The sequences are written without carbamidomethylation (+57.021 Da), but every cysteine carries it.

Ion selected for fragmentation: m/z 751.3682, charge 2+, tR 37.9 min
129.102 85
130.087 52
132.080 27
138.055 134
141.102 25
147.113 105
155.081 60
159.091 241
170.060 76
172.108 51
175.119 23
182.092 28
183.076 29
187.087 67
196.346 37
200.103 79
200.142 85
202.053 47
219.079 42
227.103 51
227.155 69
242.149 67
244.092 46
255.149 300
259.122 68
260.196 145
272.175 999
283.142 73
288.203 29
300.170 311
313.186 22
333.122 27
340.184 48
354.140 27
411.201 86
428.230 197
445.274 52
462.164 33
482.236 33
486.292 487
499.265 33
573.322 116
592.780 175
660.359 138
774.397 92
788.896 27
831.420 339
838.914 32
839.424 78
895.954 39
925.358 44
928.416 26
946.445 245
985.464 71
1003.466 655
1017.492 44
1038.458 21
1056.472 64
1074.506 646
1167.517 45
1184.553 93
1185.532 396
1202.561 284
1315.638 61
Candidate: WIQAGN(+0.98)GNSSPELK
Reliability: very strong
Modifications: deamidation on N6
Chemical formula: C65H100N18O23
Calculated monoisotopic mass: 1500.7209 Da
Precursor mass error: +0.6 ppm
Share of listed intensity explained: 78%
Cleavages seen: 12 of 13
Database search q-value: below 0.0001
Protein: CRAL-TRIO domain-containing protein (SMACR_05913, A0A8S8ZZF9)
Position in protein: 568-581
Protein's organism: Sordaria macrospora
Precursor neutral mass: 1500.722 Da
Order taken from the database: P11-E12
Peak assignments: y1-18 (129.102) | y1-17 (130.087) | y1 (147.113) | imm W (159.091) | internal QA-28 (172.108) | internal QA (200.103) | internal PE (227.103) | internal IQ (242.149) | internal AGN(+0.98) (244.092) | y2 (260.196) | a2 (272.175) | b2 (300.170) | internal IQA (313.186) | internal PEL (340.184) | b3-17 (411.201) | b3 (428.230) | b4-17 (482.236) | y4 (486.292) | b4 (499.265) | y5 (573.322) | y12-18^2 (592.780) | y6 (660.359) | y7 (774.397) | y8 (831.420) | y9 (946.445) | y10-18 (985.464) | y10 (1003.466) | y11 (1074.506) | y12-18 (1184.553) | y12-17 (1185.532) | y12 (1202.561) | y13 (1315.638)

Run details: Organism: Sordaria macrospora. Sample conditions: strain: R19027 (wild type); genotype: wild type; genome: PRJNA391581; material: mycelium; time: 7 days; medium: BMM liquid medium; method: trypsin digestion, pH 8. enzyme=trypsin.